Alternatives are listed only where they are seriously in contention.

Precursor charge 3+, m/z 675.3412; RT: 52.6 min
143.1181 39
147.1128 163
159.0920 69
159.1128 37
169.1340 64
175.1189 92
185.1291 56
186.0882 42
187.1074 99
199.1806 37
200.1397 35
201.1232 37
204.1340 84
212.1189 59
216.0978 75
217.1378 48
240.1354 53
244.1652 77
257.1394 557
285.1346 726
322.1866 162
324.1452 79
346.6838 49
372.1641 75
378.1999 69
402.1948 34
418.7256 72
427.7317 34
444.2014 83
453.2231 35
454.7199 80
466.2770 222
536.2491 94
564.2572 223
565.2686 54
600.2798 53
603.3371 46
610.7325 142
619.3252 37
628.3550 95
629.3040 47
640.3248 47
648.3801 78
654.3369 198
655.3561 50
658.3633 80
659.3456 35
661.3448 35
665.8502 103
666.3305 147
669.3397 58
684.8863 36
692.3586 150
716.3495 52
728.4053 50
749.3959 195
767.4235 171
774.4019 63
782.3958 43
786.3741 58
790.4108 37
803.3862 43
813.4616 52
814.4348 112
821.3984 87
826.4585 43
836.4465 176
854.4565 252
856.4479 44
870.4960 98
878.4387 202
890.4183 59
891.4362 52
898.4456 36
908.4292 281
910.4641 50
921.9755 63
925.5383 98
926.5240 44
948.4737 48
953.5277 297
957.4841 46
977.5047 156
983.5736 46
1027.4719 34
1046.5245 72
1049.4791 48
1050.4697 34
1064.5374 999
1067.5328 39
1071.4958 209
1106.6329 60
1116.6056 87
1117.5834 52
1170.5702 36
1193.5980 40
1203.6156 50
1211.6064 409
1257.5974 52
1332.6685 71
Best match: [Acetyl]-ACARPLISVYSEKGESSGK, 99%
Molecular formula: C86H142N24O30S
Theoretical neutral mass: 2023.0044 Da
Matched intensity: 33%
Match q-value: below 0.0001
From protein: Large ribosomal subunit protein uL4 (Rpl4, Q9D8E6)
Residues: 2-20
Organism: Mus musculus
Stretches of unproven order: A1-R4, P5-L6, G14-E15
Annotated peaks: y1+ (147.11), y2+ (204.13), y4+ (378.20), y6+ (564.26), y7+ (692.36), y7++ (346.68), y8+ (821.40), y9+ (908.43), y9++ (454.72), y10+ (1071.50), y10++ (536.25), y11+ (1170.57), y12+ (1257.60), y12++ (629.30), b4+ (444.20), b6+ (654.34), b7+ (767.42), b8+ (854.46), b8++ (427.73), b9+ (953.53), b10+ (1116.61), b11+ (1203.62), b12+ (1332.67), y2-NH3+ (187.11), y8-H2O+ (803.39), y8-H2O++ (402.19), y9-H2O+ (890.42), y15-NH3++ (782.40), b8-H2O+ (836.45), b8-H2O++ (418.73), a8+ (826.46), p-H2O+++ (669.34)
Likely co-fragmented peptide: HFSVEGQLEFR (2+), giving y1+ (175.12), b2+ (285.13), y2+ (322.19), b3+ (372.16), b5+ (600.28), y6+ (749.40), y7+ (878.44), b8+ (898.45), y8+ (977.50), y9+ (1064.54), y10+ (1211.61)

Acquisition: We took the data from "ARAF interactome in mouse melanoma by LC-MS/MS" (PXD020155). Derived from Mus musculus. Sample details: strain: NRAS-mutated mouse melanoma cells; material: cultured melanoma cells; medium: HAM F-12 with 10% fetal bovine serum; extract: anti-ARAF immunoprecipitation, on-bead tryptic digest. Enzyme: trypsin. Instrument: Q Exactive HF-X, HCD.